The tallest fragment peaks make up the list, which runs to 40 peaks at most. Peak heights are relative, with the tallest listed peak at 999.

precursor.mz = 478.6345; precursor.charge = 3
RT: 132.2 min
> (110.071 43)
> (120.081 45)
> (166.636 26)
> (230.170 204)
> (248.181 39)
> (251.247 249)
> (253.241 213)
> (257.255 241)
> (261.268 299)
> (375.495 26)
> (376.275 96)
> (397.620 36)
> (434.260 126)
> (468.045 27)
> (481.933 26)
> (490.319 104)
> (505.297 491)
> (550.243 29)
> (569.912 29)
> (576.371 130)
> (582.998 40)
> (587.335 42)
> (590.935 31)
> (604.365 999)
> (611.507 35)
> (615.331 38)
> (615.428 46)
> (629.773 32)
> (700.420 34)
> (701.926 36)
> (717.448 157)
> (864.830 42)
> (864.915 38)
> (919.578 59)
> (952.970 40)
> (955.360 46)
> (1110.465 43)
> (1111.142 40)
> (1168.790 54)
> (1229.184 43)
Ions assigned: y1 +K[TMT6plex] = 376.275, y2 +N = 490.319, b2 +[TMT6plex]-GF = 434.260, b3 +A = 505.297, b4 +V = 604.365, b5 +I = 717.448, y3-NH3 = 587.335, y4-NH3 = 700.420, a4 = 576.371, imm(F) = 120.081, intact tag = 230.170
Ranking:
- [TMT6plex]-GFAVIINNK[TMT6plex] | 99%
PTMs: a TMT 6/10/11-plex tag on the N-terminus and a TMT 6/10/11-plex tag on K9
Chemical formula: C61[13C]8H114N14[15N]2O16
Share of listed intensity explained: 55%
Cleavages seen: 6 of 8
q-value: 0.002
Organism: Mytilus galloprovincialis

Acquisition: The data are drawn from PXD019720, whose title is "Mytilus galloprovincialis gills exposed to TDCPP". The origin of the sample is Mytilus galloprovincialis. Experimental condition: run type: fraction series; material: gills; mixed conditions: control, solvent control (acetone) and TDCPP 10 µg/L at 7 and 28 days; extract: high pH reversed-phase peptide fraction; fraction: fraction 8. Proteins were cut into peptides with trypsin. Spectra were acquired on LTQ Orbitrap Elite.